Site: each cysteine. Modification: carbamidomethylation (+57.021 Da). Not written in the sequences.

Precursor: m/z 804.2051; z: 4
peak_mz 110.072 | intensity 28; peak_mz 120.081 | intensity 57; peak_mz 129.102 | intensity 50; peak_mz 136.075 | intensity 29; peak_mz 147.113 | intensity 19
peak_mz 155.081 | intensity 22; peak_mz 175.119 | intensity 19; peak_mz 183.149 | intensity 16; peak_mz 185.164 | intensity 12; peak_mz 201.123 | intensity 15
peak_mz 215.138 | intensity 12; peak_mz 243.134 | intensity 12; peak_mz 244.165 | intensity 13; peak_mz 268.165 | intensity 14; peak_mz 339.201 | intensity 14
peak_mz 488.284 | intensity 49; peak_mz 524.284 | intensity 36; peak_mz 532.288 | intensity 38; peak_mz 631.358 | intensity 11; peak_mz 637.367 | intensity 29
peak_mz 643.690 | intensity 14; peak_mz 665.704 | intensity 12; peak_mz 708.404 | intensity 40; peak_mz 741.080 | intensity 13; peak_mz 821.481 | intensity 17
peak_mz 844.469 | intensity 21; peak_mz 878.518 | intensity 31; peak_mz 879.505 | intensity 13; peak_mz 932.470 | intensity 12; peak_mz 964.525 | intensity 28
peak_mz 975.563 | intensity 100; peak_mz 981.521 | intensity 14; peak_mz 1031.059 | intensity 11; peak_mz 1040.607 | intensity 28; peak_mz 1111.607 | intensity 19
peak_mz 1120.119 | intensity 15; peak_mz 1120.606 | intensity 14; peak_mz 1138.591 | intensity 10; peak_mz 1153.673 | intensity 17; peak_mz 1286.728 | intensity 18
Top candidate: KLEVISSSPVLVVAGHSHSPLTPGLAIYSVR
Confidence: 90%
Modified residues: none; Error: -0.3 ppm; Backbone bonds with an ion: 12 of 30; Order taken from the database: K1-S8, P9-V10, V13-S19, P20-T22, Y28-V30
Assignments:
110.072	Imm-H
136.075	Imm-Y
155.081	int. PG
175.119	y1
201.123	int. IS
215.138	int. LT
243.134	int. LE
268.165	int. PGL
339.201	int. PGLA
488.284	y9^2
524.284	y4
637.367	y5
708.404	y6
821.481	y7
844.469	b8
878.518	y8
964.525	b19^2
975.563	y9
981.521	y19^2
1031.059	y20^2
1040.607	b10
1111.607	b22-NH3^2
1120.119	b22^2
1153.673	b11
1286.728	y12

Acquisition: Origin (species): Homo sapiens. Sample conditions: material: ejaculated spermatozoa. Digestion protease: trypsin. These are HCD spectra.